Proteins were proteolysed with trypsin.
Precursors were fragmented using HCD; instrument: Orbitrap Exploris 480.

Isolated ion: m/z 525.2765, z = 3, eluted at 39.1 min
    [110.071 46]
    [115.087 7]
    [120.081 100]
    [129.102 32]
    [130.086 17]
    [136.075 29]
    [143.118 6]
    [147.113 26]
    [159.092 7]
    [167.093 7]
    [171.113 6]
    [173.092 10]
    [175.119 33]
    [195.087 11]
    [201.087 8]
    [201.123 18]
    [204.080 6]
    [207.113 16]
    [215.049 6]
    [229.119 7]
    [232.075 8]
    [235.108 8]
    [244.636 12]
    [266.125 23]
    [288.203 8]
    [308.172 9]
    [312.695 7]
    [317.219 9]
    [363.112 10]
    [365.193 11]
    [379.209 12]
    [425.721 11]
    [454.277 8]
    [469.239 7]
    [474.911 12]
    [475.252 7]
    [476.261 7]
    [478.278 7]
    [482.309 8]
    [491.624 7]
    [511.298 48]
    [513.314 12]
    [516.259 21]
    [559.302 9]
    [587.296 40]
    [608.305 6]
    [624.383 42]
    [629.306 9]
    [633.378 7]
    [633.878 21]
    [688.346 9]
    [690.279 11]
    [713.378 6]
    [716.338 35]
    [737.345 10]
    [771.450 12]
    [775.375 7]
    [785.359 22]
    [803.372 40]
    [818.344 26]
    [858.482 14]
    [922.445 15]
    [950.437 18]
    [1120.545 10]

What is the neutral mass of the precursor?
Neutral mass = 3 × (m/z − 1.00728) = 1572.808 Da.

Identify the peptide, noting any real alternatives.
MREVAESFLGHAVK, probability 99%

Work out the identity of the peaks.
y1 (147.113), y3 (317.219), y4 (454.277), y5 (511.298), y6 (624.383), y6++ (312.695), y7 (771.450), y8 (858.482), b4 (516.259), b5 (587.296), b6 (716.338), b7 (803.372), b8 (950.437), b10 (1120.545), b11++ (629.306), y1-H2O (129.102), y1-NH3 (130.086), y13-NH3++ (713.378), b7-H2O (785.359), a5 (559.302), a6 (688.346), a7 (775.375), a8 (922.445), internal VA-CO (143.118), internal GH-CO (167.093), internal VA (171.113), internal AE-CO (173.092), internal GH (195.087), internal AE (201.087), internal EV-CO (201.123), internal SF-CO (207.113), internal EV (229.119), internal SF (235.108), internal GHA (266.125), internal LGH (308.172), internal GHAV (365.193), internal LGHA (379.209), H immonium (110.071), F immonium (120.081)

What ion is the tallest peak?
The signal at m/z 120.081 corresponds to F immonium, namely the immonium ion of phenylalanine.

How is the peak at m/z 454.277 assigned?
m/z 454.277 = y4; the last 4 residues (HAVK), charge 1+.

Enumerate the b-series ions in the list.
b4, b5, b6, b7, b8, b10 and b11.